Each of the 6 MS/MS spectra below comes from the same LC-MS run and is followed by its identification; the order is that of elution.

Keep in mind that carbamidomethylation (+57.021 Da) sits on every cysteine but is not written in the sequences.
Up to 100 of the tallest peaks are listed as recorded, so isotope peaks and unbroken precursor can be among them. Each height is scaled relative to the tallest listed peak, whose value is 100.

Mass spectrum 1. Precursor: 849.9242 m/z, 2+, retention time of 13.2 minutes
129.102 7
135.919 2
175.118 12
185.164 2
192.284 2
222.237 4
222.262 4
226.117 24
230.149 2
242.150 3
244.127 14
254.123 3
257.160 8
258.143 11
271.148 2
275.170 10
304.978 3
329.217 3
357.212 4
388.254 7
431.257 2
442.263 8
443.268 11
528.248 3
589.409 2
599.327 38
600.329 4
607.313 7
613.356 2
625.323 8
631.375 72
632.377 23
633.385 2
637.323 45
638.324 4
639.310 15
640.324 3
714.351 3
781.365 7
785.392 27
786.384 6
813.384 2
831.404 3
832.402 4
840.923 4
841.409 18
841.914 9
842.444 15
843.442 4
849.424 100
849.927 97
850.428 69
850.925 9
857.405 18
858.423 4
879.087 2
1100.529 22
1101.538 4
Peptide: NRQEITDKDHTVSR, 90%
Cleavages seen: 6 of 13
Taxon: Mus musculus
Identified fragments: y1 = 175.118; y5 = 599.327; y6 = 714.351; y7 = 842.444; b2 = 271.148; b4 = 528.248; b7 = 857.405; b9 = 1100.529; b2-NH3 = 254.123; prec-H2O++ = 840.923; prec-NH3++ = 841.409; prec++ = 849.927; y5 isotope = 600.329; prec-NH3++ isotope = 841.914; y7 isotope = 843.442; prec++ isotope = 850.428; prec++ 2nd isotope = 850.925; b9 isotope = 1101.538

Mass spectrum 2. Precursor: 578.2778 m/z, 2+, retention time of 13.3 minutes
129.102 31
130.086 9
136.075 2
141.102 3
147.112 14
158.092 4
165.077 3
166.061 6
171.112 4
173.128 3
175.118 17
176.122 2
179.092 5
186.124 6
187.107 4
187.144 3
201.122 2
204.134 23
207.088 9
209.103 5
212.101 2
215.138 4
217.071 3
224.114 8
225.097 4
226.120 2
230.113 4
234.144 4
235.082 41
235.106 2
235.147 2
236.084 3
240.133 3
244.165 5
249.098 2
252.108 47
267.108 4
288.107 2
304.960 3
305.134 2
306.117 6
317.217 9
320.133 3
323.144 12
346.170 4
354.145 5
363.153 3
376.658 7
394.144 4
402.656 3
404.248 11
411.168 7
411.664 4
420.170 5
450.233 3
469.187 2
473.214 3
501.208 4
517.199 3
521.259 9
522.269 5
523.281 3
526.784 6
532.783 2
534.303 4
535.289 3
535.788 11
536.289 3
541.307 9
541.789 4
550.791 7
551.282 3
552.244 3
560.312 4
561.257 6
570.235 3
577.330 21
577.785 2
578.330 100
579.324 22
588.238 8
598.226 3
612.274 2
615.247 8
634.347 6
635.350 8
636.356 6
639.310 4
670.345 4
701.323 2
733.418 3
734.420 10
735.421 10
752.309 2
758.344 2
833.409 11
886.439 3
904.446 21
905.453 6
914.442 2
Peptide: NHAYEHSLGK, 99%
Cleavages seen: 9 of 9
Taxon: Mus musculus
Identified fragments: y1 = 147.112; y2 = 204.134; y3 = 317.217; y4 = 404.248; y5 = 541.307; y6 = 670.345; y7 = 833.409; y8 = 904.446; y9++ = 521.259; b2 = 252.108; b3 = 323.144; b5 = 615.247; b6 = 752.309; b6++ = 376.658; b7++ = 420.170; y1-H2O = 129.102; y1-NH3 = 130.086; y2-H2O = 186.124; y2-NH3 = 187.107; y8-H2O = 886.439; b2-NH3 = 235.082; b3-H2O = 305.134; b3-NH3 = 306.117; b5-NH3 = 598.226; b7-H2O++ = 411.168; b7-NH3++ = 411.664; a2 = 224.114; int. LG = 171.112; int. SL-CO = 173.128; int. SL = 201.122; int. HS-H2O = 207.088; int. HA = 209.103; int. HS = 225.097; int. AY = 235.106; int. EH-H2O = 249.098; int. EH = 267.108; int. HAYE = 501.208; int. YEHS = 517.199; immonium Y = 136.075; b2-NH3 isotope = 236.084; y8 isotope = 905.453

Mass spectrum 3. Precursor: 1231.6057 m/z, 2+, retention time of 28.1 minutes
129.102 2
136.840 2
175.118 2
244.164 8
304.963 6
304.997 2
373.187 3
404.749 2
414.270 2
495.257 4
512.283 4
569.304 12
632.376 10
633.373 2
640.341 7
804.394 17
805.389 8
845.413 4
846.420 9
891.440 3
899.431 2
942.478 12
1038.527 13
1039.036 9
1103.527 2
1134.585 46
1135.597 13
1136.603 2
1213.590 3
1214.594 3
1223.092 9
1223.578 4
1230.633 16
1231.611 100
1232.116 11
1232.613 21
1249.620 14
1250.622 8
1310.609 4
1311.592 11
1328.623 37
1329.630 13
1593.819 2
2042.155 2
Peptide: QEEPPPGPQRPDPPASAAAGPGNPK, 90%
Cleavages seen: 7 of 24
Taxon: Mus musculus
Identified fragments: y2 = 244.164; y5 = 512.283; y6 = 569.304; y7 = 640.341; y13 = 1134.585; y14 = 1249.620; y22++ = 1038.527; b11 = 1213.590; b12 = 1328.623; y1-H2O = 129.102; y5-NH3 = 495.257; b12-H2O = 1310.609; b12-NH3 = 1311.592; prec-NH3++ = 1223.092; prec++ = 1231.611; y22++ isotope = 1039.036; y13 isotope = 1135.597; y13 2nd isotope = 1136.603; b11 isotope = 1214.594; prec++ isotope = 1232.116; prec++ 2nd isotope = 1232.613; y14 isotope = 1250.622; b12 isotope = 1329.630

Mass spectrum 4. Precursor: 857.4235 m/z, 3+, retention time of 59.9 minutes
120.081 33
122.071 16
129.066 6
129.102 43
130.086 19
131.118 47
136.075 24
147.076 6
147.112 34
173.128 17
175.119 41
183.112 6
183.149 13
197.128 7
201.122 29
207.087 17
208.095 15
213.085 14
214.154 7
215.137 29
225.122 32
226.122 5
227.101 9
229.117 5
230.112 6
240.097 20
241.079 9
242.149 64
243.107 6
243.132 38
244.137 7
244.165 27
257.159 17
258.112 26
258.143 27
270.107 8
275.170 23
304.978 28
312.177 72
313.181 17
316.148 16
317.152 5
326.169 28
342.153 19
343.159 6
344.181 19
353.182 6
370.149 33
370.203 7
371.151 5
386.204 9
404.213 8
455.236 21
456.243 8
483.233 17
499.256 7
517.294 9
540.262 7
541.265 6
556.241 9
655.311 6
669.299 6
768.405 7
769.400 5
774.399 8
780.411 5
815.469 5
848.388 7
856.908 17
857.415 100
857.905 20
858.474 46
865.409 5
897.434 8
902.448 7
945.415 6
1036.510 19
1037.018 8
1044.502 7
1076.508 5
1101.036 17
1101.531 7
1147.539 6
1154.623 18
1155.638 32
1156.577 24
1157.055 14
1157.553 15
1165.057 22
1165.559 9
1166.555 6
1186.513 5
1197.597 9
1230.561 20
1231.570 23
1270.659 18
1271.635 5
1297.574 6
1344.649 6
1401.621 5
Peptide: LQQEGTENERIEQLQEQLEQK, 99%
Cleavages seen: 9 of 20
Taxon: Mus musculus
Identified fragments: y1 = 147.112; y2 = 275.170; y3 = 404.213; y4 = 517.294; y6 = 774.399; y7 = 902.448; y17++ = 1036.510; y18++ = 1101.036; y19++ = 1165.057; b2 = 242.149; b3 = 370.203; b4 = 499.256; y1-H2O = 129.102; y1-NH3 = 130.086; y2-H2O = 257.159; y2-NH3 = 258.143; y3-H2O = 386.204; b2-NH3 = 225.122; b3-NH3 = 353.182; a2 = 214.154; y17++ isotope = 1037.018; y18++ isotope = 1101.531; y19++ isotope = 1165.559

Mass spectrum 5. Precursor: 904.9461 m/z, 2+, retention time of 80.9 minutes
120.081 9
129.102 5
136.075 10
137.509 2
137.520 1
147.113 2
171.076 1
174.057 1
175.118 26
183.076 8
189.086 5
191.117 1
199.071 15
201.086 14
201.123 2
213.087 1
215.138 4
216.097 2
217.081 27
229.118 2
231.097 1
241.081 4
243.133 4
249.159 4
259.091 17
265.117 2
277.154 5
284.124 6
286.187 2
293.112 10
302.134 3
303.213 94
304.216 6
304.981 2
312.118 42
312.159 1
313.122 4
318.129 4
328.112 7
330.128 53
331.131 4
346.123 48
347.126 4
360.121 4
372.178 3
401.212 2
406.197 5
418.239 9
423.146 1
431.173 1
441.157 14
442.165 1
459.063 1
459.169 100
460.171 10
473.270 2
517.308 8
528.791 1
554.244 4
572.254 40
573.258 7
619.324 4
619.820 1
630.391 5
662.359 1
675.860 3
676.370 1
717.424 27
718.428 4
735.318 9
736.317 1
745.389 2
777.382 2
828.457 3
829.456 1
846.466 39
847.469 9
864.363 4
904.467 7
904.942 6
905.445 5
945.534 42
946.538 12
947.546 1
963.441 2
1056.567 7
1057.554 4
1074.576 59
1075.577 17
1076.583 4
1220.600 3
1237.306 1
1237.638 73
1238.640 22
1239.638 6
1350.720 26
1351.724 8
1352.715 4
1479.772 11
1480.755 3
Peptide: (+42.01)-ASEELYEVESIVDKR, 99%
Cleavages seen: 13 of 14
Taxon: Mus musculus
Identified fragments: y1 = 175.118; y2 = 303.213; y3 = 418.239; y4 = 517.308; y5 = 630.391; y6 = 717.424; y7 = 846.466; y8 = 945.534; y8++ = 473.270; y9 = 1074.576; y10 = 1237.638; y10++ = 619.324; y11 = 1350.720; y11++ = 675.860; y12 = 1479.772; b2 = 201.086; b3 = 330.128; b4 = 459.169; b5 = 572.254; b6 = 735.318; b7 = 864.363; y2-NH3 = 286.187; y3-NH3 = 401.212; y7-H2O = 828.457; y9-H2O = 1056.567; y9-NH3 = 1057.554; y9-H2O++ = 528.791; b2-H2O = 183.076; b3-H2O = 312.118; b4-H2O = 441.157; b5-H2O = 554.244; a3 = 302.134; a4 = 431.173; prec++ = 904.942; int. SE-CO = 189.086; int. SE-H2O = 199.071; int. SI = 201.123; int. EL-CO = 215.138; int. SE = 217.081; int. EV = 229.118; int. EE-CO = 231.097; int. EE-H2O = 241.081; int. EL = 243.133; int. LY-CO = 249.159; int. EE = 259.091; int. YE-CO = 265.117; int. LY = 277.154; int. YE = 293.112; int. SEE-H2O = 328.112; int. SEE = 346.123; int. EEL = 372.178; int. ELY = 406.197; immonium Y = 136.075; y2 isotope = 304.216; b3-H2O isotope = 313.122; b3 isotope = 331.131; int. SEE isotope = 347.126; b4-H2O isotope = 442.165; b4 isotope = 460.171; b5 isotope = 573.258; y10++ isotope = 619.820; y6 isotope = 718.428; b6 isotope = 736.317; y7-H2O isotope = 829.456; y7 isotope = 847.469; prec++ isotope = 905.445; y8 isotope = 946.538; y8 2nd isotope = 947.546; y9 isotope = 1075.577; y9 2nd isotope = 1076.583; y10 isotope = 1238.640; y10 2nd isotope = 1239.638; y11 isotope = 1351.724

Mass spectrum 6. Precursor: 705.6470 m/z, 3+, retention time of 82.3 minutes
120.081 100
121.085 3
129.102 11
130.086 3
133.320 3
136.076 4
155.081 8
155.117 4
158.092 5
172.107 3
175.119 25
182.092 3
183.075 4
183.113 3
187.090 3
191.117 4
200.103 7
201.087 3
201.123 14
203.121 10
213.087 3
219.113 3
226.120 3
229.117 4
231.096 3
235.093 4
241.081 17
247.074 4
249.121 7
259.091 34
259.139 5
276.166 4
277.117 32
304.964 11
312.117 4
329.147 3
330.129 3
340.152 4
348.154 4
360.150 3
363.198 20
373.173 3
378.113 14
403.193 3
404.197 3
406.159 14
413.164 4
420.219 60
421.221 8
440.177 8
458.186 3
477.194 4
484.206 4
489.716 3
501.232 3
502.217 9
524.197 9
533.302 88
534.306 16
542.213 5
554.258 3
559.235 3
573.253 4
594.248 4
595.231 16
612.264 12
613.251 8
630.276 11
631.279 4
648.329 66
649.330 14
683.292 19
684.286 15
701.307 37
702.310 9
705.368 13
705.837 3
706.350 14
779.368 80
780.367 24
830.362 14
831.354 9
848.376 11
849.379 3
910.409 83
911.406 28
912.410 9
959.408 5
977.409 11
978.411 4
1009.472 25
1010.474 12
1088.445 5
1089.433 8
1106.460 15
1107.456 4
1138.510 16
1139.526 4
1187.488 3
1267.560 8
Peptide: QAEETAAFEEVMMDIGSTR, 99%
Cleavages seen: 17 of 18
Taxon: Mus musculus
Identified fragments: y1 = 175.119; y2 = 276.166; y3 = 363.198; y4 = 420.219; y5 = 533.302; y6 = 648.329; y7 = 779.368; y8 = 910.409; y9 = 1009.472; y10 = 1138.510; y11 = 1267.560; b2 = 200.103; b3 = 329.147; b4 = 458.186; b5 = 559.235; b6 = 630.276; b7 = 701.307; b8 = 848.376; b9 = 977.409; b10 = 1106.460; y1-NH3 = 158.092; y2-NH3 = 259.139; y4-NH3 = 403.193; b2-H2O = 182.092; b2-NH3 = 183.075; b3-NH3 = 312.117; b4-H2O = 440.177; b5-NH3 = 542.213; b6-H2O = 612.264; b6-NH3 = 613.251; b7-H2O = 683.292; b7-NH3 = 684.286; b8-H2O = 830.362; b8-NH3 = 831.354; b9-H2O = 959.408; b10-H2O = 1088.445; b10-NH3 = 1089.433; a2 = 172.107; int. AF-CO = 191.117; int. AE = 201.087; int. EV-CO = 201.123; int. ET-H2O = 213.087; int. AF = 219.113; int. EV = 229.117; int. ET = 231.096; int. EE-H2O = 241.081; int. MD = 247.074; int. FE-CO = 249.121; int. EE = 259.091; int. FE = 277.117; int. AEE = 330.129; int. AFE = 348.154; int. ETAA = 373.173; int. MMD = 378.113; int. FEE = 406.159; int. AFEE = 477.194; immonium F = 120.081; immonium F isotope = 121.085; y4 isotope = 421.221; y5 isotope = 534.306; b6 isotope = 631.279; y6 isotope = 649.330; b7 isotope = 702.310; y7 isotope = 780.367; b8 isotope = 849.379; y8 isotope = 911.406; y8 2nd isotope = 912.410; b9 isotope = 978.411; y9 isotope = 1010.474; b10 isotope = 1107.456

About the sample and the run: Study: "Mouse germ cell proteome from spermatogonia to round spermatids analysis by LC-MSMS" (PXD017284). The sample originates from Mus musculus. Proteomic profiling of mouse male germ cells isolated at nine sub-stages of spermatogenesis, from spermatogonia through meiosis to round spermatids. Each sample's peptides were split into five high-pH fractions and each fraction was analysed three times. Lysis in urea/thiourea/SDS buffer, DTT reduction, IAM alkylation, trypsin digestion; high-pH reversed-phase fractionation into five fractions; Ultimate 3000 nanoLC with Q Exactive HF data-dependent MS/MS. Sample conditions: material: male germ cells; fraction: fraction 1. Protein cleavage by trypsin. The instrument in this experiment was Q Exactive HF; ions were fragmented by HCD.